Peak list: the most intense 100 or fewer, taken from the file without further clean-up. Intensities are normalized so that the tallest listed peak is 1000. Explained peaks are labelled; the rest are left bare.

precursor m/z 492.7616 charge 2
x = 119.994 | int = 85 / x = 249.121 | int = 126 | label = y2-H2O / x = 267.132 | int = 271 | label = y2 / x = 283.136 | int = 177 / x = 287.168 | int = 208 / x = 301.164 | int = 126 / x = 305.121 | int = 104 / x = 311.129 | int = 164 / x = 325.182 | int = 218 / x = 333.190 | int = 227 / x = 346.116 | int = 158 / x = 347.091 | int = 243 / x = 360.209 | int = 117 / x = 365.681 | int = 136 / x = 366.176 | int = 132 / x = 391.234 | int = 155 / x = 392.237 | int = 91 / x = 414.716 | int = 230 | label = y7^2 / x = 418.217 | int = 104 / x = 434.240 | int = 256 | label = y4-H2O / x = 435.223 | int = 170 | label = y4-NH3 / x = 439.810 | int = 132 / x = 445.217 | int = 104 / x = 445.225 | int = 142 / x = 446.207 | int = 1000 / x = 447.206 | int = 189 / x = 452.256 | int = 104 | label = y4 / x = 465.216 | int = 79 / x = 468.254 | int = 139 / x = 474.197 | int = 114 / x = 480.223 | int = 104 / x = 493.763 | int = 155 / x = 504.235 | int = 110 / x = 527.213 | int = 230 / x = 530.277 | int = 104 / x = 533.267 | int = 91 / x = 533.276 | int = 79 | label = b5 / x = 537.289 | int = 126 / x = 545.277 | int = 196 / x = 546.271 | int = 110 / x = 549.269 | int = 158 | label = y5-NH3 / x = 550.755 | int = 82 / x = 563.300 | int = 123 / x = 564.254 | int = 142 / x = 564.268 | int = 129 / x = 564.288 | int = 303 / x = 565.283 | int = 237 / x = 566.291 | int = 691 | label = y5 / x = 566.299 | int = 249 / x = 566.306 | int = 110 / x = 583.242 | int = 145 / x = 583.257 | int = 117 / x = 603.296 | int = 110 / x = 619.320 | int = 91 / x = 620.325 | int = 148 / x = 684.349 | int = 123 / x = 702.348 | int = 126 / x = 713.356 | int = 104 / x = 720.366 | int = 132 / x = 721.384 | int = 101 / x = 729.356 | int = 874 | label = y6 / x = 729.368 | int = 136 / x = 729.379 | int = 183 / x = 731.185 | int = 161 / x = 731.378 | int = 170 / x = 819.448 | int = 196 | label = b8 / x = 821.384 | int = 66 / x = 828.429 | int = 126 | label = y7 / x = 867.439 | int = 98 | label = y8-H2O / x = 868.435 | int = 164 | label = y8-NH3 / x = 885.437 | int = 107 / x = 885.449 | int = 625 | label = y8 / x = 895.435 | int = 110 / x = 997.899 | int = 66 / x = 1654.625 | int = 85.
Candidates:
1. VGVYNGKTF, 99%
Molecular formula: C46H69N11O13
Precursor error: +1.0 ppm
Share of listed intensity explained: 31%
Cleavages seen: 7 of 8
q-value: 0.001
Taxon: Mus musculus
Neutral mass: 983.509 Da
Order taken from the database: G6-K7

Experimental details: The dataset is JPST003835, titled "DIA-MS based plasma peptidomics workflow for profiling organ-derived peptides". The analysed material came from Mus musculus. Sample details: material: plasma; extract: endogenous peptide extract. The peptides were not produced by a protease digestion step. The peptides were measured on timsTOF HT.